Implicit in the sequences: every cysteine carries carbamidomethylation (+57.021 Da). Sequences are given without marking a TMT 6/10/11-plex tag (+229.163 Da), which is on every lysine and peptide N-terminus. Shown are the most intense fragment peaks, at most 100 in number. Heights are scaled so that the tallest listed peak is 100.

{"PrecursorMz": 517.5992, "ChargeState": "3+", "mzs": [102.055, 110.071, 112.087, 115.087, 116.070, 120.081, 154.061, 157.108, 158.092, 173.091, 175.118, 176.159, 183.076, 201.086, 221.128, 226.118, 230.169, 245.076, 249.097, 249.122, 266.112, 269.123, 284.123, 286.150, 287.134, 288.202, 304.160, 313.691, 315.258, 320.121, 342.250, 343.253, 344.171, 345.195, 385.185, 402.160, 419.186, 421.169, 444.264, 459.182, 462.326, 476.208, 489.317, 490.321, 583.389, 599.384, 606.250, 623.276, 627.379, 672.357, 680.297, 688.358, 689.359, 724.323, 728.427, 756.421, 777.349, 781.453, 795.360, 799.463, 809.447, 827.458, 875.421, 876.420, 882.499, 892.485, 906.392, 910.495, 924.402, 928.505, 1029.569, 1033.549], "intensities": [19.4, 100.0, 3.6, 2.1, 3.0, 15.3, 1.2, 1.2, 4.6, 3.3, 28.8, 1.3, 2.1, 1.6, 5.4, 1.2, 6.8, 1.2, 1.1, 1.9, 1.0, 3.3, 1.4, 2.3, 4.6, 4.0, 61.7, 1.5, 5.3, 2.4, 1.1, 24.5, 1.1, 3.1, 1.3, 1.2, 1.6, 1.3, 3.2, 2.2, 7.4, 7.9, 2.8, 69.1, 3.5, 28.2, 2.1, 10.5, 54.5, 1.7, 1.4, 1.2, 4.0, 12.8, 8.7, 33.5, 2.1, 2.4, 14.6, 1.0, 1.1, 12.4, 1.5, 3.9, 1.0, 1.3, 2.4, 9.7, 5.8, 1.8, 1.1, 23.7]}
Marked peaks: y1 +R 175.118, y2 +E 304.160, y3 +D 419.186, y4 +G 476.208, y5 +F 623.276, y6 +T 724.323, y7 +A 795.360, y8 +E 924.402, b1 +L 343.253, b2 +F 490.321, b3 +H 627.379, b4 +E 756.421, b5 +A 827.458, b6 +T 928.505, y1-H2O 157.108, y1-NH3 158.092, y2-H2O 286.150, y2-NH3 287.134, y3-NH3 402.160, y4-NH3 459.182, y5-NH3 606.250, y7-H2O 777.349, y8-H2O 906.392, b5-H2O 809.447, b6-H2O 910.495, a1 315.258, a2 462.326, a3 599.384, a4 728.427, a5 799.463, int(AT) 173.091, int(EA-H2O) 183.076, int(EA) 201.086, int(TF-CO) 221.128, int(DE) 245.076, int(TF) 249.122, int(FGD) 320.121, int(TFGD) 421.169, immonium E 102.055, immonium H 110.071, immonium R-NH3 112.087, immonium F 120.081, cleaved tag 230.169
Proposed sequence: LFHEATFGDER (prob. 99%)
Molecular formula: C67[13C]4H104N17[15N]O21; Mass error: +1.9 ppm; Bonds covered: 10 of 10; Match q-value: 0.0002; Neutral mass: 1549.776 Da; Order not fixed by the main ion series: none

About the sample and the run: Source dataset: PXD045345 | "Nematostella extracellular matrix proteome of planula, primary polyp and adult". The sample under study is from Nematostella vectensis. The sample: material: decellularized mesoglea (extracellular matrix). The proteins had been digested by trypsin. Run on Q Exactive.